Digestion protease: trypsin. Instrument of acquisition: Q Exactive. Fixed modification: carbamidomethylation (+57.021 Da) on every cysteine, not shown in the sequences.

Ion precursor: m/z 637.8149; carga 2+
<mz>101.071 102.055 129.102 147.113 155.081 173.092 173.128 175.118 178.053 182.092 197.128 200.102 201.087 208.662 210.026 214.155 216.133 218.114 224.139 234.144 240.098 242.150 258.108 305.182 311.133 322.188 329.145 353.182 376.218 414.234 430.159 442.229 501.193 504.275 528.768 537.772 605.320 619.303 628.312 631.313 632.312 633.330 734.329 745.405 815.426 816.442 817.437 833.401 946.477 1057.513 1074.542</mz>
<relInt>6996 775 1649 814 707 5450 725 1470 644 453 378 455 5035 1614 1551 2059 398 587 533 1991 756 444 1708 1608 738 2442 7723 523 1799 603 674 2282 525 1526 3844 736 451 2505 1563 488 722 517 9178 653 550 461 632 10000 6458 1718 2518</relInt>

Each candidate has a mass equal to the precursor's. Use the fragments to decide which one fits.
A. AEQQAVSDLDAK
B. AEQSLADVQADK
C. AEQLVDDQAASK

Option: C; peptide: AEQLVDDQAASK. b and y ions matched: 6 for A, 6 for B and 14 for C.

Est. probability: 0.99
Annotated peaks:
- y1 +K, 147.113
- y2 +S, 234.144
- y3 +A, 305.182
- y4 +A, 376.218
- y5 +Q, 504.275
- y6 +D, 619.303
- y7 +D, 734.329
- y8 +V, 833.401
- y9 +L, 946.477
- y10 +Q, 1074.542
- y10++, 537.772
- b2 +AE, 201.087
- b3 +Q, 329.145
- b4 +L, 442.229
- y1-H2O, 129.102
- y2-H2O, 216.133
- y10-NH3, 1057.513
- y10-H2O++, 528.768
- b3-H2O, 311.133
- a2, 173.092
- a4, 414.234
- internal QA, 200.102
- internal QL-CO, 214.155
- internal EQ-H2O, 240.098
- internal QL, 242.150
- internal EQ, 258.108
- internal DDQA, 430.159
- imm. Q, 101.071
- imm. E, 102.055